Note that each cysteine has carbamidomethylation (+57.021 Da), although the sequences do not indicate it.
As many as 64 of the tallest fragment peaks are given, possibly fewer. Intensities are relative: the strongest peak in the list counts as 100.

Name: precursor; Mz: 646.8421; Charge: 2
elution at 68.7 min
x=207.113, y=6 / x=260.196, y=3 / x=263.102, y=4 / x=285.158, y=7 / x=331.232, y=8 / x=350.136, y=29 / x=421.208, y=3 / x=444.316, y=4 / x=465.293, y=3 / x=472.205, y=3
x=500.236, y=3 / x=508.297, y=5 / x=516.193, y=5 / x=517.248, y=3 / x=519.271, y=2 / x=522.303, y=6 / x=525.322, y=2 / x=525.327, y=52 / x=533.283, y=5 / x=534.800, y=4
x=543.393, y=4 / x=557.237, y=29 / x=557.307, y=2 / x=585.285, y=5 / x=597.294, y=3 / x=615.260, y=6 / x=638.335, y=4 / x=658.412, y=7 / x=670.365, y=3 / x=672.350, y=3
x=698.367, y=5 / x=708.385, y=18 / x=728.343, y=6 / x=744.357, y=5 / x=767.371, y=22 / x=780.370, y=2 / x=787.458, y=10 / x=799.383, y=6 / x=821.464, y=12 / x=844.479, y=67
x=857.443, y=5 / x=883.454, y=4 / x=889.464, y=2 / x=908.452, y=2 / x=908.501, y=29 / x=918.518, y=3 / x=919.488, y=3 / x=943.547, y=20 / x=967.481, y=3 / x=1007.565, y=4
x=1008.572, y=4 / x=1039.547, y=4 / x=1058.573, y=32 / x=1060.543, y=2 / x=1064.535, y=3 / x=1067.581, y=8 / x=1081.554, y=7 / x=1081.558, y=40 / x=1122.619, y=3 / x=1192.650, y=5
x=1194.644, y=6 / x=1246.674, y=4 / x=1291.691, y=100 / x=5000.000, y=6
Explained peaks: 207.113 = a2, 260.196 = y2, 331.232 = y3, 350.136 = b3, 444.316 = y4, 543.393 = y5, 638.335 = precursor-NH3^2, 658.412 = y6, 787.458 = y7, 844.479 = y8, 943.547 = y9, 1058.573 = y10
Proposed sequence: SFDVGEDVLALK
Certainty: 0.99
Competing matches: none
PTMs: none
Elemental formula: C58H93N13O20
Monoisotopic mass: 1291.6660 Da
Precursor mass error: +2.8 ppm
Share of listed intensity explained: 29%
Neutral mass: 1291.670 Da
Another precursor seems to contribute: VANVSLWALYR/2 at m/z 646.36, with 285.158 = b3, 522.303 = y4, 708.385 = y5, 821.464 = y6, 908.501 = y7, 1007.565 = y8, 1192.650 = y10

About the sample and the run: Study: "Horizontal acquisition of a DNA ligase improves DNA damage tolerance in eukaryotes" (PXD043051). The sample material stems from Adineta vaga. The peptides come from proteins digested with trypsin. Spectrometer: timsTOF Pro.